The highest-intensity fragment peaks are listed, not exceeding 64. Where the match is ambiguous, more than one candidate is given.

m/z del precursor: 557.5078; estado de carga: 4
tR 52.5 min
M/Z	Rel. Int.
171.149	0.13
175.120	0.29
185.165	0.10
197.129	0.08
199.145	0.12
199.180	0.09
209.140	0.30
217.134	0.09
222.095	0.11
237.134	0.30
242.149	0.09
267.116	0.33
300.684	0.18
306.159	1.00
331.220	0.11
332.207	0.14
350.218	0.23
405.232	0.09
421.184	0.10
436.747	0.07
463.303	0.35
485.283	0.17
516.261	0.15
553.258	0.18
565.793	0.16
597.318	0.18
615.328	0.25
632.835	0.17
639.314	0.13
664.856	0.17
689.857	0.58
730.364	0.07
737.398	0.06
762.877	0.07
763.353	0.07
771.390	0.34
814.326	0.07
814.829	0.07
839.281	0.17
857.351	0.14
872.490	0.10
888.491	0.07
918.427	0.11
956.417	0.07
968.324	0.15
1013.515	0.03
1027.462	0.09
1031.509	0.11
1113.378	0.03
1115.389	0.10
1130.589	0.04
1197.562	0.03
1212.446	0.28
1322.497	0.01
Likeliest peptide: HVLIHTGEKPFECD[Dehydrated]VCDM[Oxidation]R
Match confidence: tentative
Other contenders: HVLIHTGEKPFECDVCD[Dehydrated]M[Oxidation]R, tentative
Explained peaks, taking the likeliest candidate: 175.120 y1 | 839.281 y7 | 968.324 y8 | 1115.389 y9 | 1212.446 y10 | 814.326 y14^2+ | 237.134 b2 | 350.218 b3 | 463.303 b4 | 300.684 b5^2+ | 332.207 b3-H2O | 209.140 a2 | 814.829 y14^2+ M+1

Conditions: This one is from Mus musculus. Conditions of this sample: material: nuclear extract; extract: GFP-trap immunoprecipitate. Proteins were subjected to digestion with trypsin. Spectra were recorded on Q Exactive HF-X using HCD fragmentation.